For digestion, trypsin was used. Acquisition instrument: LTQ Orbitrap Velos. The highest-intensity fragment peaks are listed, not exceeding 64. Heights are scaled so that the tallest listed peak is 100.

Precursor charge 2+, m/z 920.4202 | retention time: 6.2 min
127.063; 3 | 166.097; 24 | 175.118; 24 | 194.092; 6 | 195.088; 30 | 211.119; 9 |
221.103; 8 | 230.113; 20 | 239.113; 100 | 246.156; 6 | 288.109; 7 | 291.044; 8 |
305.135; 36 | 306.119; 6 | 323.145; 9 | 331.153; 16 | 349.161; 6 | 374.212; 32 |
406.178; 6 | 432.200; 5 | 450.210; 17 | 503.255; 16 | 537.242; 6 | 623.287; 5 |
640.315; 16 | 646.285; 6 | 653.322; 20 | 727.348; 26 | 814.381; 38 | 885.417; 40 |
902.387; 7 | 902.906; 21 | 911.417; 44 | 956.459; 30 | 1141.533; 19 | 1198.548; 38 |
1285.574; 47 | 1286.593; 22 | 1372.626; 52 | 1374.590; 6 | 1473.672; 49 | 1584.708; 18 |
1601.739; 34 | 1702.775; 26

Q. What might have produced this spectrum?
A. HTQTSSGGQAASSHEQAR, high

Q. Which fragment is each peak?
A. 239.113 is b2, 1372.626 is y14, 1473.672 is y15, 1285.574 is y13, 911.417 is precursor-H2O^2, 885.417 is y8, 814.381 is y7, 1198.548 is y12, 1601.739 is y16, 374.212 is y3, 956.459 is y9, 1702.775 is y17, 727.348 is y6, 175.118 is y1, 230.113 is int TQ, 1141.533 is y11, 1584.708 is y16-NH3, 450.210 is b4-H2O, 640.315 is y5, 503.255 is y4, 211.119 is a2, 221.103 is b2-H2O, 537.242 is b5-H2O, 246.156 is y2, 349.161 is b3-H2O, 623.287 is y5-NH3

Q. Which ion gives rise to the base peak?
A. Ion: b2. m/z: 239.113. Corresponds to the first 2 residues (HT), charge 1+.

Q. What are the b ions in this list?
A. b2.